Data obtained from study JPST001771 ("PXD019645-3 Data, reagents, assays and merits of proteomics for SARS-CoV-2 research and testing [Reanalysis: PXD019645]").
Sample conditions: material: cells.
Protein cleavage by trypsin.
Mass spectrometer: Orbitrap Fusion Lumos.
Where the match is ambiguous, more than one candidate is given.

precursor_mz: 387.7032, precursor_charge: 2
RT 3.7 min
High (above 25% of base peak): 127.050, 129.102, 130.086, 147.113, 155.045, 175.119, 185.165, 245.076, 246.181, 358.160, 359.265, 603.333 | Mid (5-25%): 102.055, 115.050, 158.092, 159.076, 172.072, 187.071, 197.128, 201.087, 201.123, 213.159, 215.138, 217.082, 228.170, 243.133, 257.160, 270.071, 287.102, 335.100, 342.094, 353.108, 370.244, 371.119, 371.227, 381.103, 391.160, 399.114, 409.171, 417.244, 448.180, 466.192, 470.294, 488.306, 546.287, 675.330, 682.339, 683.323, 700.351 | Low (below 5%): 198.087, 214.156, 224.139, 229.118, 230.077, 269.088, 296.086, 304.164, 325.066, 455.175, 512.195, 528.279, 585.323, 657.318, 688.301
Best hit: GNDELVK 0.99
Chemical formula: C32H55N9O13 | Precursor error: -0.1 ppm | Cleavages seen: 5 of 6 | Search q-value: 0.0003 | Measured neutral mass: 773.392 Da
Interpreted peaks: imm(E) (102.055), y1-H2O (129.102), y1-NH3 (130.086), y1 (147.113), b2-NH3 (155.045), b2 (172.072), internal-LV-CO (185.165), internal-LV (213.159), internal-EL-CO (215.138), internal-DE-CO (217.082), y2-H2O (228.170), internal-ND (230.077), internal-EL (243.133), internal-DE (245.076), y2 (246.181), b3-H2O (269.088), b3-NH3 (270.071), b3 (287.102), internal-DEL (358.160), y3 (359.265), b4-NH3 (399.114), y4-H2O (470.294), y4 (488.306), b5-NH3 (512.195), y5-H2O (585.323), y5 (603.333), y6-NH3 (700.351)